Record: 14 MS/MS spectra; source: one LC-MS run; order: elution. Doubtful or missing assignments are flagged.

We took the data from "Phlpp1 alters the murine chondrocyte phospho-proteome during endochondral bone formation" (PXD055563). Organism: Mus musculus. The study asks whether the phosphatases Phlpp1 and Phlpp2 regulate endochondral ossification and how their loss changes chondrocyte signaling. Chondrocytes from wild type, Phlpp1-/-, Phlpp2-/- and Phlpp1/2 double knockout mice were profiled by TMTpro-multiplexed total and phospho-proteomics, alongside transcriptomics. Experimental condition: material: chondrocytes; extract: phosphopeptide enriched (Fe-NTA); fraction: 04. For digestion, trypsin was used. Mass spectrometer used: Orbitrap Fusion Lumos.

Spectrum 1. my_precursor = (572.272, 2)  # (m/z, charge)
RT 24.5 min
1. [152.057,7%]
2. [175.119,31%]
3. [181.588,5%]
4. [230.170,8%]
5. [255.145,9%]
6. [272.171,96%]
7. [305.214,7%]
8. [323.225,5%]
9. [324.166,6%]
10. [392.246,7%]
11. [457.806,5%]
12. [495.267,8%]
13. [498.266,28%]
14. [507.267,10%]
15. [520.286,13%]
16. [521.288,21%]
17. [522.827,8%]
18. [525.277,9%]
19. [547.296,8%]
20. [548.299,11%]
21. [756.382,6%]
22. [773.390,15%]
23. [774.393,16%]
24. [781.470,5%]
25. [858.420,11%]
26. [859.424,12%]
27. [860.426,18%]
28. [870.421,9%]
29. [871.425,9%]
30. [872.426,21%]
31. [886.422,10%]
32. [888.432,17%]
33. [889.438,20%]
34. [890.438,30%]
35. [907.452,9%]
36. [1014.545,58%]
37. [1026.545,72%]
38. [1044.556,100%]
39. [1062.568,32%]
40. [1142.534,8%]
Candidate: [TMTpro]-SEPSS[Phospho]PR, probability 90%
Mods: a TMTpro tag on the N-terminus and phosphorylation on S5
Source protein: Zinc finger protein ZFPM2 (Zfpm2, Q8CCH7)
Taxon: Mus musculus
Identified fragments: 272.171 [y2], 175.119 [y1], 521.288 [b2], 774.393 [b5-H3PO4], 525.277 [y5-H3PO4], 255.145 [y2-NH3], 305.214 [whole tag], 392.246 [b1]

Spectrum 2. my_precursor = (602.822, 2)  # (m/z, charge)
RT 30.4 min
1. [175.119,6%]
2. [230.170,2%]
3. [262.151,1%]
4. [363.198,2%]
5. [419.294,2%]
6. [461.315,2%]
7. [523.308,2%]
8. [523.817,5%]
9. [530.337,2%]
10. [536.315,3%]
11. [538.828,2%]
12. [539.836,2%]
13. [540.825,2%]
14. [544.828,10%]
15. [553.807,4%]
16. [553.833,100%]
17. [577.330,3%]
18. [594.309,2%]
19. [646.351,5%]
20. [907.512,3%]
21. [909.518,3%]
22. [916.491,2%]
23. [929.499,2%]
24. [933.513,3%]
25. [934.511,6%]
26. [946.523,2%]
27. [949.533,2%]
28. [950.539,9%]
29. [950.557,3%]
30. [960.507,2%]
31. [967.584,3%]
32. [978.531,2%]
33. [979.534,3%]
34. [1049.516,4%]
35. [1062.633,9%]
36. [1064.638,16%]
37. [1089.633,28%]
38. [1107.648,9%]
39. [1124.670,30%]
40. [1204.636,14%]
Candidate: [TMTpro]-RS[Phospho]TITSR, probability 90% / [TMTpro]-RS[Phospho]TLTSR, probability 5%
Leucine and isoleucine cannot be told apart here.
Mods: a TMTpro tag on the N-terminus and phosphorylation on S2
Identified fragments for the leading candidate: 553.833 [parent-H3PO4 2+], 1204.636 [parent], 175.119 [y1], 646.351 [y6-H3PO4], 577.330 [y5], 461.315 [b1], 363.198 [y3], 594.309 [parent-NH3 2+], 530.337 [b2-H3PO4], 262.151 [y2]

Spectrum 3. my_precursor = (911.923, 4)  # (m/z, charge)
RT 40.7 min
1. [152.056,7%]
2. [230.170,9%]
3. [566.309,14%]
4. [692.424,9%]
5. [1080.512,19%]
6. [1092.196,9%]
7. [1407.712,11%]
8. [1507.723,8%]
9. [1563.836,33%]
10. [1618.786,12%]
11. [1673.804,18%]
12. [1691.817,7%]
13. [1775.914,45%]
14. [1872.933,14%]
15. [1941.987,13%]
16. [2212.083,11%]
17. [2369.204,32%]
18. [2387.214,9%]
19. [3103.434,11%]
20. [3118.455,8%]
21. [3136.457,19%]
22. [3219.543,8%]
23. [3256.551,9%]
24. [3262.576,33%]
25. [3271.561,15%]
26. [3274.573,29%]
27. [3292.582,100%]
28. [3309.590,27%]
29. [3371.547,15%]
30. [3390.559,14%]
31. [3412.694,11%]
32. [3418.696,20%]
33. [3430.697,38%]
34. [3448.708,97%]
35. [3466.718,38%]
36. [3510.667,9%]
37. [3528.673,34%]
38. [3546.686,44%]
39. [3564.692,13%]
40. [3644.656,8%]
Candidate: [TMTpro]-SSSPS[Phospho]SSSSPSRSPS[Phospho]PDSAASRPQSSPGSK[TMTpro], probability 15% / [TMTpro]-SSSPSSSSS[Phospho]PSRSPS[Phospho]PDSAASRPQSSPGSK[TMTpro], probability 10% / [TMTpro]-SSSPSS[Phospho]SSSPSRSPS[Phospho]PDSAASRPQSSPGSK[TMTpro], probability 5% / another sequence or form, probability 70%
Localization is not certain.
Identified fragments for the leading candidate: 1775.914 [y15], 1563.836 [y13], 2369.204 [y21-H3PO4], 1080.512 [b9-H3PO4], 566.309 [b3], 1941.987 [y17-H3PO4], 692.424 [y4], 3644.656 [parent], 1507.723 [b13-H3PO4]

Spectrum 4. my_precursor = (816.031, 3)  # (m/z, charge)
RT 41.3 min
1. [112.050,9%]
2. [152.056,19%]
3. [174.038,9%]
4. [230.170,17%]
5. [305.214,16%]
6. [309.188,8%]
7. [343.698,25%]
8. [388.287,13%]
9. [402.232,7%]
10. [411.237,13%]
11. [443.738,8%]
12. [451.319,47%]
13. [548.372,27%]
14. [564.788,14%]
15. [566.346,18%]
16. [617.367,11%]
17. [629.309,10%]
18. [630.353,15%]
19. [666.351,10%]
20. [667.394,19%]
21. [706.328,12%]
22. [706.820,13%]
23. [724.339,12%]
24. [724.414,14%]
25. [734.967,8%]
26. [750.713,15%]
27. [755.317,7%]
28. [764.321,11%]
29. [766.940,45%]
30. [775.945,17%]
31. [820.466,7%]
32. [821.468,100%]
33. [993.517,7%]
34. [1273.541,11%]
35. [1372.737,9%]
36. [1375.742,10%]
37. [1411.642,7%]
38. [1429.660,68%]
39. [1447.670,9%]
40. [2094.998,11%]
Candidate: [TMTpro]-RSS[Phospho]S[Phospho]AENQEGDPGTDK[TMTpro], probability 60% / [TMTpro]-RS[Phospho]SS[Phospho]AENQEGDPGTDK[TMTpro], probability 40%
Localization is not certain.
Source protein: Histone-lysine N-methyltransferase NSD2 (Nsd2, Q8BVE8)
Taxon: Mus musculus
Identified fragments for the leading candidate: 821.468 [y5], 451.319 [y1], 667.394 [y3], 566.346 [y2], 305.214 [whole tag], 724.414 [y4], 411.237 [y5 2+], 764.321 [b11-H3PO4 2+], 617.367 [b3-H3PO4], 309.188 [b3-H3PO4 2+], 993.517 [y7], 402.232 [y5-H2O 2+]

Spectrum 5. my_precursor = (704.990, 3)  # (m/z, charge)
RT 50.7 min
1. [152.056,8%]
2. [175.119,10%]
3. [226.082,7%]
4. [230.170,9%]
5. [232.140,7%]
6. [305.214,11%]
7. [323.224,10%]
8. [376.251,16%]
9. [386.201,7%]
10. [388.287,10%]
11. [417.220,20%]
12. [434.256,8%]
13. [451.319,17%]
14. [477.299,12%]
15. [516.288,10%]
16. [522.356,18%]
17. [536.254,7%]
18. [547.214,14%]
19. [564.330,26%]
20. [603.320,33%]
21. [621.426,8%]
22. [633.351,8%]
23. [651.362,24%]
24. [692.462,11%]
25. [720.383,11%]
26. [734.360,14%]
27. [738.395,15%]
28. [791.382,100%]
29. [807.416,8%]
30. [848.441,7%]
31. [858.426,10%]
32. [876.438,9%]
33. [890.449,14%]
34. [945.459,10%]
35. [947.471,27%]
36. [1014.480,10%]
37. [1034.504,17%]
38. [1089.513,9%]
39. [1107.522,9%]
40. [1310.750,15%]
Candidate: [TMTpro]-ATSSSS[Phospho]SSSGVGMSVGQGR, probability 40% / [TMTpro]-ATSSSSSS[Phospho]SGVGMSVGQGR, probability 30% / [TMTpro]-ATSSSSS[Phospho]SSGVGMSVGQGR, probability 25%
Localization is not certain.
Source protein: Lamin-B2 (Lmnb2, P21619)
Taxon: Mus musculus
Identified fragments for the leading candidate: 791.382 [y8], 603.320 [y6], 947.471 [y10], 564.330 [b3], 651.362 [b4], 417.220 [y4], 1034.504 [y11], 376.251 [b1], 738.395 [b5], 890.449 [y9], 734.360 [y7], 477.299 [b2], 305.214 [whole tag], 720.383 [b5-H2O], 175.119 [y1], 516.288 [y5], 633.351 [b4-H2O], 807.416 [b6-H3PO4], 232.140 [y2]

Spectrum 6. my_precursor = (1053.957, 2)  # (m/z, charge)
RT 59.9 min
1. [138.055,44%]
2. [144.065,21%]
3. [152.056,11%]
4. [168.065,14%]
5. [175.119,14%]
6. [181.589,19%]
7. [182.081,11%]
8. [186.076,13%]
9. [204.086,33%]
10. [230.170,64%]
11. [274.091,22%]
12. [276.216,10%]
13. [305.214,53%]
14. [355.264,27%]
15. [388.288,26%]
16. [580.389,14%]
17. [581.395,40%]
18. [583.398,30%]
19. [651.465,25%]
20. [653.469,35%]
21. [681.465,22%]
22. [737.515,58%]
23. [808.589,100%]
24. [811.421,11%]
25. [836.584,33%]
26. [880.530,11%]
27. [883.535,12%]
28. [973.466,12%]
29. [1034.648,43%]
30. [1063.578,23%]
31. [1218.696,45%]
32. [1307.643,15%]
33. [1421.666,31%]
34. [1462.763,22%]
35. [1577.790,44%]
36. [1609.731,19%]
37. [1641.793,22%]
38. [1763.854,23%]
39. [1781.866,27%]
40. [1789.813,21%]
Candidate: [TMTpro]-K[TMTpro]VM[Oxidation]DS[Phospho]DEDDADY, probability 85% / another sequence or form, probability 15%
Mods: a TMTpro tag on the N-terminus, a TMTpro tag on K1, oxidation on M3 and phosphorylation on S5
Source protein: Programmed cell death protein 5 (Pdcd5, P56812)
Taxon: Mus musculus
Identified fragments: 808.589 [a2], 737.515 [b1], 305.214 [whole tag], 1034.648 [b4-CH4SO], 836.584 [b2], 1641.793 [b9-H3PO4], 182.081 [y1]

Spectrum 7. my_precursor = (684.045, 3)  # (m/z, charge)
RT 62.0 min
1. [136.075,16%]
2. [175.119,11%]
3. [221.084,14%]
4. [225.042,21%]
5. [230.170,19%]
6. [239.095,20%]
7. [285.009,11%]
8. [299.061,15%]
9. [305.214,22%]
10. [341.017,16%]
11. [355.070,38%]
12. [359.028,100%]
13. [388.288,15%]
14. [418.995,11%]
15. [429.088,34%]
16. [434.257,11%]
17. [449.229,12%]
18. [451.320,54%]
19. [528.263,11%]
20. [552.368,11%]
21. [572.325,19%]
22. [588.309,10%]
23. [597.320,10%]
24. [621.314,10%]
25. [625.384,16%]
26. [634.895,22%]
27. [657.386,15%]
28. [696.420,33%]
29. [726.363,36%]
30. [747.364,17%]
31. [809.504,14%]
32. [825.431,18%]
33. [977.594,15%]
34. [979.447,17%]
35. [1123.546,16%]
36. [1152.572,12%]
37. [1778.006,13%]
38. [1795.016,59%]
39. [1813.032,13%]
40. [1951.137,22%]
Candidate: [TMTpro]-SRSLSAS[Phospho]PALGSTK[TMTpro], probability 60% / [TMTpro]-SRSLS[Phospho]ASPALGSTK[TMTpro], probability 20% / another sequence or form, probability 20%
Localization is not certain.
Identified fragments for the leading candidate: 451.320 [y1], 696.420 [y4], 305.214 [whole tag], 572.325 [b9-H3PO4 2+], 977.594 [y7], 809.504 [y5], 1152.572 [b8-H2O], 552.368 [y2], 528.263 [b7-H2O 2+], 621.314 [b9 2+]

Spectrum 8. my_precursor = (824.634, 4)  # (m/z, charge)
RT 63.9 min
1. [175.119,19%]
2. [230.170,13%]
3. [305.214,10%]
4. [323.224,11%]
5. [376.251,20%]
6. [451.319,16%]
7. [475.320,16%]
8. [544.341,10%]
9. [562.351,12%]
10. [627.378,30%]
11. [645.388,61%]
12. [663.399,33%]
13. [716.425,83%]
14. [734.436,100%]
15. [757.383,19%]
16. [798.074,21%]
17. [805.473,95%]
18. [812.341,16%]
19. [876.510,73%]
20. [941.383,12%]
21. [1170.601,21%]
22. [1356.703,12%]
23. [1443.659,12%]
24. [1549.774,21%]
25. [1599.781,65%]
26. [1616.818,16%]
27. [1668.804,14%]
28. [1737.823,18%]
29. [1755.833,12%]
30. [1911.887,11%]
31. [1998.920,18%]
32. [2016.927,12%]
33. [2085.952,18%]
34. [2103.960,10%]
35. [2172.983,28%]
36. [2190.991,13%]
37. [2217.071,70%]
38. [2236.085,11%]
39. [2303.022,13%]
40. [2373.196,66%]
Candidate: [TMTpro]-AVSTAAAMSSSSSSS[Phospho]PK[TMTpro]EETYEEDR, probability 85% / [TMTpro]-AVSTAAAMSSSSSS[Phospho]SPK[TMTpro]EETYEEDR, probability 5%
Localization is not certain.
Mods: a TMTpro tag on the N-terminus, phosphorylation on S15 and a TMTpro tag on K17
Source protein: RRM domain-containing protein (Hnrnpll, Q3UXJ3)
Taxon: Mus musculus
Identified fragments for the leading candidate: 734.436 [b5], 805.473 [b6], 716.425 [b5-H2O], 876.510 [b7], 1599.781 [y10], 645.388 [b4-H2O], 663.399 [b4], 376.251 [b1], 175.119 [y1], 812.341 [y6], 475.320 [b2], 1668.804 [y11-H3PO4], 2190.991 [y17-H3PO4], 562.351 [b3], 941.383 [y7], 2016.927 [y15-H3PO4], 1755.833 [y12-H3PO4], 544.341 [b3-H2O], 305.214 [whole tag], 2103.960 [y16-H3PO4]

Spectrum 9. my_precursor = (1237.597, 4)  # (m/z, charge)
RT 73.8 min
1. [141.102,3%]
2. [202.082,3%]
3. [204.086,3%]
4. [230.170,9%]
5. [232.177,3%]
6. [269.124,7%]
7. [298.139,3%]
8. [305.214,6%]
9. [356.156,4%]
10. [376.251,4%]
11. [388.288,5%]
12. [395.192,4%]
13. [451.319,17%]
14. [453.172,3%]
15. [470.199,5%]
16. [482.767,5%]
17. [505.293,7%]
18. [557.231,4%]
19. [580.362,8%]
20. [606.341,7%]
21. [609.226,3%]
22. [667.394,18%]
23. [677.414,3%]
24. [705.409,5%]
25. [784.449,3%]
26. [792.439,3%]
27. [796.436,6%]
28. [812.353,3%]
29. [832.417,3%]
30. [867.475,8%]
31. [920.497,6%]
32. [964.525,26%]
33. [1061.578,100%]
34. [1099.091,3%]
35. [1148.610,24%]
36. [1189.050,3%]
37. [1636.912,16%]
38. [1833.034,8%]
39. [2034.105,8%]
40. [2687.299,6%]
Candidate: [TMTpro]-AETVSQSQK[TMTpro]S[Phospho]PVSNYSEC[Carbamidomethyl]DAPGNSNSSVSISPPAESEK[TMTpro], probability 90%
Mods: a TMTpro tag on the N-terminus, a TMTpro tag on K9, phosphorylation on S10, carbamidomethylation on C18 and a TMTpro tag on K38
Source protein: MKIAA3013 protein (Scaf11, Q6ZPE9)
Taxon: Mus musculus
Identified fragments: 1061.578 [y7], 964.525 [y6], 1148.610 [y8], 667.394 [y3], 451.319 [y1], 1636.912 [b10-H3PO4], 580.362 [y2], 867.475 [y5], 1833.034 [b12-H3PO4], 2034.105 [b14-H3PO4], 606.341 [b3], 505.293 [b2], 269.124 [PGN internal], 796.436 [y4], 305.214 [whole tag], 920.497 [b6], 705.409 [b4], 482.767 [y6 2+], 470.199 [PGNSN internal], 376.251 [b1], 356.156 [PGNS internal], 395.192 [PPAE internal], 557.231 [PGNSNS internal], 298.139 [PAE internal], 784.449 [b9 2+], 202.082 [SN internal], 677.414 [a4], 1099.091 [b15-H3PO4 2+], 792.439 [b5]

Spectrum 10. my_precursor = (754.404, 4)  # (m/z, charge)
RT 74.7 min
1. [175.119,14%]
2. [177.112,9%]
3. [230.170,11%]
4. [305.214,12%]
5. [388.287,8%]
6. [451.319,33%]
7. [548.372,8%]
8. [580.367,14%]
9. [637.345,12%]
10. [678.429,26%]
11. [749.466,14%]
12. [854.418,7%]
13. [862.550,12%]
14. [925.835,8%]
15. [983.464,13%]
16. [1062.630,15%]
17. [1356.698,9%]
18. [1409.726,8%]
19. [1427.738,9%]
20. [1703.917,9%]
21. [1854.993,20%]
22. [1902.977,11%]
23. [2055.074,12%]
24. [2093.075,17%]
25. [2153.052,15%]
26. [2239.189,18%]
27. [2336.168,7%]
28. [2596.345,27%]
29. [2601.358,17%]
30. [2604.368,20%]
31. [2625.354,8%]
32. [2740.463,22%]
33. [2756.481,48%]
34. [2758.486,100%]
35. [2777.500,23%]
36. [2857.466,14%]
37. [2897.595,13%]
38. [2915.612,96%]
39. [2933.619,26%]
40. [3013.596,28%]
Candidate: [TMTpro]-SK[TMTpro]PYESSQRNS[Phospho]AEIAPPLPVR, probability 30% / [TMTpro]-SK[TMTpro]PYESS[Phospho]QRNSAEIAPPLPVR, probability 25% / [TMTpro]-SK[TMTpro]PYES[Phospho]SQRNSAEIAPPLPVR, probability 25% / [TMTpro]-S[Phospho]K[TMTpro]PYESSQRNSAEIAPPLPVR, probability 10%
Localization is not certain.
Source protein: Dedicator of cytokinesis protein 5 (Dock5, B2RY04)
Taxon: Mus musculus
Identified fragments for the leading candidate: 678.429 [y6], 1854.993 [b11-H3PO4], 2239.189 [b15-H3PO4], 2093.075 [y19-H3PO4], 1062.630 [y10], 2153.052 [b13], 175.119 [y1], 749.466 [y7], 2055.074 [b13-H3PO4], 862.550 [y8], 305.214 [whole tag], 1703.917 [y16-H3PO4]

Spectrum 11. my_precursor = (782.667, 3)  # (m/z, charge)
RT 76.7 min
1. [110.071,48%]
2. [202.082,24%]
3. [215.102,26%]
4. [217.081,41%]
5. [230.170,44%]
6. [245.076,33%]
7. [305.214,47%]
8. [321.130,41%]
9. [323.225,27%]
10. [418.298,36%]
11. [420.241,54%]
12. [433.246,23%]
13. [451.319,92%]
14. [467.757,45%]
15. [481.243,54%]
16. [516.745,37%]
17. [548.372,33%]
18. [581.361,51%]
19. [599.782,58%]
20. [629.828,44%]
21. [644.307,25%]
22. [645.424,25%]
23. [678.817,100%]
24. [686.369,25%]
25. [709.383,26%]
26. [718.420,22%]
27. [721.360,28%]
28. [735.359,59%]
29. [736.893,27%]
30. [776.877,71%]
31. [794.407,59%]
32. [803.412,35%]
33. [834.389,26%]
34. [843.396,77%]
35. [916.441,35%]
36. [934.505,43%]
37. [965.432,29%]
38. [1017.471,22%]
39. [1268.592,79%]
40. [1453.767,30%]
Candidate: [TMTpro]-DFAARS[Phospho]PS[Phospho]ASITDEDSNV, probability 60% / [TMTpro]-DFAARS[Phospho]PSAS[Phospho]ITDEDSNV, probability 40%
Localization is not certain.
Source protein: Liprin-beta-1 (Ppfibp1, Q8C8U0)
Taxon: Mus musculus
Identified fragments for the leading candidate: 678.817 [b10-H3PO4 2+], 843.396 [b13-H3PO4 2+], 735.359 [b11-H3PO4 2+], 599.782 [b8-H3PO4 2+], 420.241 [b1], 305.214 [whole tag], 467.757 [b6-H3PO4 2+], 934.505 [b6-H3PO4], 516.745 [b6 2+], 965.432 [b15-H3PO4 2+], 215.102 [y2-NH3], 709.383 [b4], 433.246 [b5 2+]

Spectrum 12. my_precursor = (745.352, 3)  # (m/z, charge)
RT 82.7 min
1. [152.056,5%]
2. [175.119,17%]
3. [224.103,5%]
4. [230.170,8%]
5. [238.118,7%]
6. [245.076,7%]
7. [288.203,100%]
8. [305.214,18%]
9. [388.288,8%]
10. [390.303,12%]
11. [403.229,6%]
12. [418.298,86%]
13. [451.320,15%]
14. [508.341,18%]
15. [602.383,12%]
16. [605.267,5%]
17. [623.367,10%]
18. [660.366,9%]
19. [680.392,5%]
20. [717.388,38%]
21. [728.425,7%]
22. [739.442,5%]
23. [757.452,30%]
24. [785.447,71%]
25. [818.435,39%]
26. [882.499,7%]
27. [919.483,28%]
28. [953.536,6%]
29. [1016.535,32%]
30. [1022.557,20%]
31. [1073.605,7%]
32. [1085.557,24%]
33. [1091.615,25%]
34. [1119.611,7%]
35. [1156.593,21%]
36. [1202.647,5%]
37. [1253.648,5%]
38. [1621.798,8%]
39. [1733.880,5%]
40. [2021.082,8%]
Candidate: [TMTpro]-LPSGS[Phospho]GPAS[Phospho]PTTGSAVDIR, probability 95%
Mods: a TMTpro tag on the N-terminus, phosphorylation on S5 and phosphorylation on S9
Source protein: AHNAK nucleoprotein (Ahnak, E9Q616)
Taxon: Mus musculus
Identified fragments: 288.203 [y2], 418.298 [b1], 785.447 [b6-H3PO4], 818.435 [y8], 717.388 [y7], 1016.535 [y10], 919.483 [y9], 1085.557 [y11-H3PO4], 1156.593 [y12-H3PO4], 305.214 [whole tag], 175.119 [y1], 602.383 [b3], 390.303 [a1], 660.366 [y6], 882.499 [b7-H3PO4], 728.425 [b5-H3PO4], 953.536 [b8-H3PO4], 403.229 [y3], 1253.648 [y13-H3PO4]

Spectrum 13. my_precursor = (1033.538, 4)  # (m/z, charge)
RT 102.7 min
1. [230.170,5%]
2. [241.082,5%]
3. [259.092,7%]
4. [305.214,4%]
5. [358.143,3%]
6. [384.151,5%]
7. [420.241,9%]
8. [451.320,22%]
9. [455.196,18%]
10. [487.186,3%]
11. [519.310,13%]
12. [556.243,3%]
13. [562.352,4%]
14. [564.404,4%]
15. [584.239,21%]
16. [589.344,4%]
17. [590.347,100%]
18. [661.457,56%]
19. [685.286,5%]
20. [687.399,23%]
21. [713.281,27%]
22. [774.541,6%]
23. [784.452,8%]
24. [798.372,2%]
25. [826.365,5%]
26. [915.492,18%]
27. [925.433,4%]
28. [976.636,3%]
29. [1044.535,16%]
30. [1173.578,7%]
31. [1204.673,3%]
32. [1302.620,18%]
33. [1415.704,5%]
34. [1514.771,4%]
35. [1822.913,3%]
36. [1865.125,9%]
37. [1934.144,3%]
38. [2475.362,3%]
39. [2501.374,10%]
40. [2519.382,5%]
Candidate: [TMTpro]-DVAPPMEEEIVPGNDTTS[Phospho]PK[TMTpro]ETETTLPIK[TMTpro], probability 90% / [TMTpro]-DVAPPMEEEIVPGNDT[Phospho]TSPK[TMTpro]ETETTLPIK[TMTpro], probability 5%
Localization is not certain.
Mods: a TMTpro tag on the N-terminus, phosphorylation on S18, a TMTpro tag on K20 and a TMTpro tag on K29
Source protein: Microtubule-associated protein 4 (Map4, P27546)
Taxon: Mus musculus
Identified fragments for the leading candidate: 590.347 [b3], 661.457 [y3], 713.281 [PPMEEE internal], 687.399 [b4], 451.320 [y1], 584.239 [PPMEE internal], 915.492 [b6], 455.196 [PPME internal], 1302.620 [b9], 1044.535 [b7], 519.310 [b2], 420.241 [b1], 1865.125 [y11], 784.452 [b5], 259.092 [EE internal], 1173.578 [b8], 774.541 [y4], 2519.382 [y18-H3PO4], 1415.704 [b10], 384.151 [PGND internal], 241.082 [EE-H2O internal], 1514.771 [b11], 564.404 [y2], 305.214 [whole tag], 562.352 [a3], 487.186 [PMEE internal], 358.143 [PME internal], 976.636 [y6], 1934.144 [y12-H3PO4]

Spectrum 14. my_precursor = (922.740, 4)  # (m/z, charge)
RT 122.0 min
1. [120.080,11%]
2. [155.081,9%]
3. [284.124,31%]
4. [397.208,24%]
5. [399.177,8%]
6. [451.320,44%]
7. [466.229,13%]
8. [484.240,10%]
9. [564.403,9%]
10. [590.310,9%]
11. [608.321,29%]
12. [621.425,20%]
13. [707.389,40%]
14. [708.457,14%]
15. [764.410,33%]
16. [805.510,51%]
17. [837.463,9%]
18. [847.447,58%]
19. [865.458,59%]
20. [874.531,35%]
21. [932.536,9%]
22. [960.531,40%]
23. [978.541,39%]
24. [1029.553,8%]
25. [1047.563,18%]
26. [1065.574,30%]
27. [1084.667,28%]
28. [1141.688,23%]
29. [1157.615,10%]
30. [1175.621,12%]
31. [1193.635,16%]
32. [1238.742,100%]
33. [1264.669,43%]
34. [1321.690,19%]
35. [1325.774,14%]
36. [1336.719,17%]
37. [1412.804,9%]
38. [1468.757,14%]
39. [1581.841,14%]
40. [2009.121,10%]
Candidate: [TMTpro]-DTSVGTLSQAGFLPGELSLSSPGPLS[Phospho]PSGIK[TMTpro], probability 99%
Mods: a TMTpro tag on the N-terminus, phosphorylation on S26 and a TMTpro tag on K31
Source protein: Transcription factor E2-alpha (Tcf3, P15806)
Taxon: Mus musculus
Identified fragments: 1238.742 [y10-H3PO4], 865.458 [b6], 847.447 [b6-H2O], 805.510 [y5], 451.320 [y1], 1264.669 [b10], 707.389 [b4], 960.531 [b7-H2O], 978.541 [b7], 874.531 [y6-H3PO4], 764.410 [b5], 284.124 [PGE internal], 1065.574 [b8], 608.321 [b3], 1084.667 [y8-H3PO4], 397.208 [LPGE internal], 1141.688 [y9-H3PO4], 621.425 [y3], 1321.690 [b11], 1047.563 [b8-H2O], 1336.719 [y10], 1193.635 [b9], 708.457 [y4], 1325.774 [y11-H3PO4], 1581.841 [b13], 1468.757 [b12], 1175.621 [b9-H2O], 120.080 [immonium F], 2009.121 [y18-H3PO4], 484.240 [PGELS internal], 155.081 [PG internal], 590.310 [b3-H2O], 837.463 [a6], 1412.804 [y12-H3PO4], 564.403 [y2]